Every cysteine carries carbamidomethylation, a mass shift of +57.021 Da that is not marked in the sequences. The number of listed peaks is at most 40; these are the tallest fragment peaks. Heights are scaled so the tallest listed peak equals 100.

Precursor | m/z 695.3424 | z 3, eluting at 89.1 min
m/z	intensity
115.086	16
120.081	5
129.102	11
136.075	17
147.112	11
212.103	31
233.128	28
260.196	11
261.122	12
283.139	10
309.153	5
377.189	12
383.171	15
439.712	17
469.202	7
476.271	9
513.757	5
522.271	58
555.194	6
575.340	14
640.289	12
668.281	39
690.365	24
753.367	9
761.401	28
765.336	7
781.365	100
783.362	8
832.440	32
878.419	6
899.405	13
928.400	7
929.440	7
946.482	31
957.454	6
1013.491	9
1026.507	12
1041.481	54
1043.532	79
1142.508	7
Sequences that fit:
1. AGECHLIPYPNAADVSELK | 99%
Mods: only the fixed ones; Error: +0.4 ppm; Cleavages seen: 13 of 18; Precursor neutral mass: 2083.005 Da; Order taken from the database: A1-H5, S16-E17
Matched peaks: y1-H2O at 129.102, Imm-Y at 136.075, y1 at 147.112, int PN at 212.103, int PY-CO at 233.128, y2 at 260.196, int PY at 261.122, int PNA at 283.139, b8++ at 439.712, int PNAAD at 469.202, y4 at 476.271, y10-NH3++ at 513.757, y10++ at 522.271, b5 at 555.194, y5 at 575.340, a6 at 640.289, b6 at 668.281, y6 at 690.365, a7 at 753.367, y7 at 761.401, b7 at 781.365, y8 at 832.440, b8 at 878.419, y9 at 946.482, a9 at 1013.491, y10-NH3 at 1026.507, b9 at 1041.481, y10 at 1043.532

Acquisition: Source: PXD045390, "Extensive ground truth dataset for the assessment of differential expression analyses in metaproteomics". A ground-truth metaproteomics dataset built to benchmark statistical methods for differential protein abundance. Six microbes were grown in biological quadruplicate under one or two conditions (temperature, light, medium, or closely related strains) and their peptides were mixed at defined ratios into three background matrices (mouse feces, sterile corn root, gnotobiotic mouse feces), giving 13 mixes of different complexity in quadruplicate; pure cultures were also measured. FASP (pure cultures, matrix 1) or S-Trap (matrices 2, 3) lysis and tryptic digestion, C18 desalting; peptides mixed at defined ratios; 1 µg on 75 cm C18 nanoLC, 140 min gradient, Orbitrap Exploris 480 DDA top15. Proteolysis was carried out with trypsin. Run on Orbitrap Exploris 480, fragmented with HCD.